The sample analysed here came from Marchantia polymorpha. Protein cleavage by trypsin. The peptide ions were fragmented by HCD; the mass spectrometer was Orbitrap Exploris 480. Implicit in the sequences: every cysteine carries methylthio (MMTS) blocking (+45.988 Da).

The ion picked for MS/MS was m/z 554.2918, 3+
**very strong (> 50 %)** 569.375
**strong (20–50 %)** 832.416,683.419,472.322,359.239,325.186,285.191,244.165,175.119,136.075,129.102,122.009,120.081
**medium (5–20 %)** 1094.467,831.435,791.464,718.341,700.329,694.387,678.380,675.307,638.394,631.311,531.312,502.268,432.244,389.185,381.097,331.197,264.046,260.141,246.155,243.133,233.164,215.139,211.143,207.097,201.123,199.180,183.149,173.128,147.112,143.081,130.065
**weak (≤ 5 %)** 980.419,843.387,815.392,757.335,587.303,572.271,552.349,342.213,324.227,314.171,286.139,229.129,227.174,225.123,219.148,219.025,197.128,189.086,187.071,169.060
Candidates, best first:
* LEAAADEGLLFVTSPK (90%)
Modified residues: none
Theoretical neutral mass: 1659.8720 Da
Precursor error: -11.1 ppm
Share of listed intensity explained: 22%
Bonds covered: 10 of 15
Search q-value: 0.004
Species: Marchantia polymorpha
Observed mass: 1659.854 Da
Order not shown by the fragments: L1-E2, A4-G8
Fragment ions: 120.08 = immonium F, 129.10 = y1-H2O, 147.11 = y1, 215.14 = a2, 225.12 = b2-H2O, 243.13 = b2, 244.17 = y2, 314.17 = b3, 331.20 = y3, 432.24 = y4, 531.31 = y5, 678.38 = y6, 757.34 = b8, 791.46 = y7